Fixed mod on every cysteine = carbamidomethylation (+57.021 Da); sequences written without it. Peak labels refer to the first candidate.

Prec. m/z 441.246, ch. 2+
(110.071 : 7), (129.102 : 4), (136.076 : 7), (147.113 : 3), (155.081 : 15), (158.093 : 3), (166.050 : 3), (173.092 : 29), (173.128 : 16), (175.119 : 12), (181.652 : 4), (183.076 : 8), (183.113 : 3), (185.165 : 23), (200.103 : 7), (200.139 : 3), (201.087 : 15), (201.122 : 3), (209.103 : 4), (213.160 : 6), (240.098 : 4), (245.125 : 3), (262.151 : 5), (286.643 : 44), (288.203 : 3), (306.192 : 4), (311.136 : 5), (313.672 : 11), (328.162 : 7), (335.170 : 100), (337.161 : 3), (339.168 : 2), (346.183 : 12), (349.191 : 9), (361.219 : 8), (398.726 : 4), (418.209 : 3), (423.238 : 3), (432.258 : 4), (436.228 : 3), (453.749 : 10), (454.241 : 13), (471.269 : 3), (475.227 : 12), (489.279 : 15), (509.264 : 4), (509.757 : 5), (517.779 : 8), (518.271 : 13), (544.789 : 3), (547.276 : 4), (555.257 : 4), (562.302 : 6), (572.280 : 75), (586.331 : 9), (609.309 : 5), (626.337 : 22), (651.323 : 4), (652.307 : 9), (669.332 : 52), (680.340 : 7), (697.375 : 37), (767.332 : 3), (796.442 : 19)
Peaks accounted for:
- 175.119: y1
- 346.183: y3
- 475.227: y4
- 572.280: y5
- 286.643: y5(2+)
- 669.332: y6
- 335.170: y6(2+)
- 213.160: b2
- 158.093: y1-17
- 555.257: y5-17
- 651.323: y6-18
- 652.307: y6-17
- 185.165: a2
Peptide matches:
1. IVPPEGNR (0.99)
Mods: none; Calculated monoisotopic mass: 880.4767 Da; Protein: Penicillin-binding protein 1A (ponA1, P71707); Taxon: Mycobacterium tuberculosis; Observed mass: 880.477 Da; Residues the ladder does not order: I1-V2, G6-N7
Probably co-isolated: AEAQQVAHQVSR (3+, m/z 441.90): b2 201.087, y2 262.151, y3 361.219, y4 489.279, y5 626.337, y6 697.375, y7 796.442

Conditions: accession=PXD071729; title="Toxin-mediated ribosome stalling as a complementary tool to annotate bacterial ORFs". Species sampled: Mycobacterium tuberculosis H37Rv. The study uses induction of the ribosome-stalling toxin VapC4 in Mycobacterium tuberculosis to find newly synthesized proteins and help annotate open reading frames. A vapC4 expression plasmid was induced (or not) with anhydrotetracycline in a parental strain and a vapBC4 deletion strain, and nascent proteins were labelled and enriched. Digestion: trypsin. The measurements were made on Orbitrap Eclipse.